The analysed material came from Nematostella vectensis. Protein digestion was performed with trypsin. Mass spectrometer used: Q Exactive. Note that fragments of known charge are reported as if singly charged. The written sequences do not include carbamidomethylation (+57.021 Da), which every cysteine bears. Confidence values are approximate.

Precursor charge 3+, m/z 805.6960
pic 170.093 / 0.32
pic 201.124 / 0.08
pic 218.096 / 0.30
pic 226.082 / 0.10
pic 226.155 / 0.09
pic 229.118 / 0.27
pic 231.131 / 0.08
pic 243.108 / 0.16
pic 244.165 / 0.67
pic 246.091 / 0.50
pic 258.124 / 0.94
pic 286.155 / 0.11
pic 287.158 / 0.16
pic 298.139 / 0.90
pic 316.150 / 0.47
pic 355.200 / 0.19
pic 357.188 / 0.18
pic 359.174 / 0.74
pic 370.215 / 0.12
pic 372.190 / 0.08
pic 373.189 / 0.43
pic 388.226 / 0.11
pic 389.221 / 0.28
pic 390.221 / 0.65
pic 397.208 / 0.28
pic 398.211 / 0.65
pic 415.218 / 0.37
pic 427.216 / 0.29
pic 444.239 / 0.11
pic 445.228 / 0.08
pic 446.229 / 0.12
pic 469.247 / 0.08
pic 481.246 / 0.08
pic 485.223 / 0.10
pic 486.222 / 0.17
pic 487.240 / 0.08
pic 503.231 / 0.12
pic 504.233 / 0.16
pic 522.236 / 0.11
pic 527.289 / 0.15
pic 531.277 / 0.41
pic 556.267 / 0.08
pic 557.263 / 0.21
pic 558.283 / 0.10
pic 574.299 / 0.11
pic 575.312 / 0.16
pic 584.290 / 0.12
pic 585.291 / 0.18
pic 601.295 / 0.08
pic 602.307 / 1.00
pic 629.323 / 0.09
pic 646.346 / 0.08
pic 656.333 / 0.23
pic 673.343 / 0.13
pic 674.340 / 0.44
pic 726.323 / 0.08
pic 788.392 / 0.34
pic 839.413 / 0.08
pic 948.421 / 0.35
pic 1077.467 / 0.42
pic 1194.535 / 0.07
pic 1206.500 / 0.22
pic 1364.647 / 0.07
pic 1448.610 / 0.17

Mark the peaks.
a2 218.096, y2-H2O 226.155, y2 244.165, b2 246.091, AEP internal 298.139, y3-H2O 355.200, b3 359.174, y4-NH3 427.216, y4 444.239, LYFG internal 481.246, b4-H2O 504.233, b4 522.236, y5 531.277, y6-NH3 585.291, y6 602.307, b6 726.323, y7 788.392, b7 839.413, y8 948.421, y9 1077.467, y10 1206.500, y12 1448.610

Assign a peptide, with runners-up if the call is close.
  NMLYFGIQNQEECWASAEPK, 99%

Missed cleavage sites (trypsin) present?
There are none.

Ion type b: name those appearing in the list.
b2, b3, b4, b6 and b7.

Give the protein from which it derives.
Uncharacterized protein (NEMVEDRAFT_v1g208719, A7S971), residues 65 to 84.